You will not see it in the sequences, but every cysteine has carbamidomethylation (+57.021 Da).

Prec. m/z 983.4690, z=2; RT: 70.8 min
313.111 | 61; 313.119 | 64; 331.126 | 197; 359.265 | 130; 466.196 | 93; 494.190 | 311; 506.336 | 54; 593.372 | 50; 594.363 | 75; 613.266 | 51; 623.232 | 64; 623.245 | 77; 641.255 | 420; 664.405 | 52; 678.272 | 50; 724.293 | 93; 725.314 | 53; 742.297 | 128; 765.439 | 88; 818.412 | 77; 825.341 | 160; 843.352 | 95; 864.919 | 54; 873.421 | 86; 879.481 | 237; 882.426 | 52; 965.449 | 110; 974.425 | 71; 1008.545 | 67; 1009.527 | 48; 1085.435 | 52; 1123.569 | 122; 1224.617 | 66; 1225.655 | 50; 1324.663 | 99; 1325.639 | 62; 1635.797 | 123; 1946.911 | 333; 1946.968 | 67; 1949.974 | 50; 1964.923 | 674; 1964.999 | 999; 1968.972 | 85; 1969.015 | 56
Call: DSQYFTTDQ(deam)NTASFLVK (65%) or DSQYFTTDQN(deam)TASFLVK (25%)
The doubt is over which residue is modified.
Peak annotations, assuming the first:
313.111 → b3-H2O
331.126 → b3
359.265 → y3
466.196 → a4
494.190 → b4
506.336 → y4
593.372 → y5
613.266 → a5
623.245 → b5-H2O
641.255 → b5
664.405 → y6
724.293 → b6-H2O
742.297 → b6
765.439 → y7
818.412 → y14++
825.341 → b7-H2O
843.352 → b7
873.421 → y15-H2O++
879.481 → y8
882.426 → y15++
1008.545 → y9
1123.569 → y10
1224.617 → y11
1325.639 → y12
1635.797 → y14

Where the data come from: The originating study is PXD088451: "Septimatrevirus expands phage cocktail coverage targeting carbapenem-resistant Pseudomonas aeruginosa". Proteolysis was carried out with trypsin. Mass spectrometer used: timsTOF HT.